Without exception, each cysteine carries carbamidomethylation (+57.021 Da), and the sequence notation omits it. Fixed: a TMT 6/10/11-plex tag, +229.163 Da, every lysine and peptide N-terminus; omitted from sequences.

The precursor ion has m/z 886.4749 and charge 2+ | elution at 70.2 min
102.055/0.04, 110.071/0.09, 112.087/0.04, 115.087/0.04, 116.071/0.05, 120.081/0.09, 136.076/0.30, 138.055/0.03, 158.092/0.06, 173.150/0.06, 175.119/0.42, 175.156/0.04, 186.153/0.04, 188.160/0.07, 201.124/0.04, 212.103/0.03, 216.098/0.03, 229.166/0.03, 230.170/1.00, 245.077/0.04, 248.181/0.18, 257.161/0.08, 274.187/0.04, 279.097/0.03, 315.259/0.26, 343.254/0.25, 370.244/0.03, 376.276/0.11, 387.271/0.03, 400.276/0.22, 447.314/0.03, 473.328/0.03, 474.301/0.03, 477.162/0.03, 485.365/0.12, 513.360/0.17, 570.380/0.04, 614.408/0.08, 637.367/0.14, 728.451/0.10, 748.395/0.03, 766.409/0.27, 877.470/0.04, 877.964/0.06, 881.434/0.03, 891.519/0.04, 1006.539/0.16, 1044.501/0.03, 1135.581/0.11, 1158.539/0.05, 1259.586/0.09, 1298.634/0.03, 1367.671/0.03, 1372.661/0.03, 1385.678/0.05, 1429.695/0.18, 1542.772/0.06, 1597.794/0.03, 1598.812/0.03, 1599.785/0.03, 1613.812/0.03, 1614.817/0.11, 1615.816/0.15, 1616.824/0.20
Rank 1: IGITNYDEYSLVR (confidence 99%)
PTMs: only the fixed ones | Molecular formula: C77[13C]4H127N18[15N]O25 | Calculated monoisotopic mass: 1770.9355 Da | Error: -0.1 ppm | Share of listed intensity explained: 75% | Bonds covered: 12 of 12 | Protein: Talin 1 (TLN1, I3K0F0) | Location: 119-131 | Species: Oreochromis niloticus | Observed mass: 1770.935 Da
Fragment annotation: 230.170: cleaved tag, 175.119: y_1, 136.076: immonium Y, 766.409: y_6, 315.259: a_1, 343.254: b_1, 400.276: b_2, 1429.695: y_12, 513.360: b_3, 1006.539: b_7, 637.367: y_5, 485.365: a_3, 1135.581: b_8, 728.451: b_5, 1259.586: y_10, 614.408: b_4, 257.161: y_2-NH3, 877.964: precursor-NH3++, 158.092: y_1-NH3, 1385.678: b_10, 1158.539: y_9, 891.519: b_6, 245.077: DE internal, 274.187: y_2, 112.087: immonium R-NH3, 201.124: SL internal, 877.470: precursor-H2O++, 102.055: immonium E, 1367.671: b_10-H2O, 474.301: y_4, 370.244: y_3-NH3, 279.097: YD internal, 1044.501: y_8, 748.395: y_6-H2O, 1372.661: y_11, 1298.634: b_9, 881.434: y_7, 387.271: y_3, 216.098: TN internal

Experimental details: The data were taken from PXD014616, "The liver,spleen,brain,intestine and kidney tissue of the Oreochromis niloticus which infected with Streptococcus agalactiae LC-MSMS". Source species: Oreochromis niloticus niloticus. Tissue lysis in urea/SDS, reduction, alkylation, trypsin digestion, TMT labelling, pooling, high-pH reversed-phase fractionation, then nanoLC C18 with Q Exactive MS/MS (m/z 350-1300). The sample: fraction: 10. Digestion protease: trypsin. The fragmentation method was HCD, and the measurements were made on Q Exactive.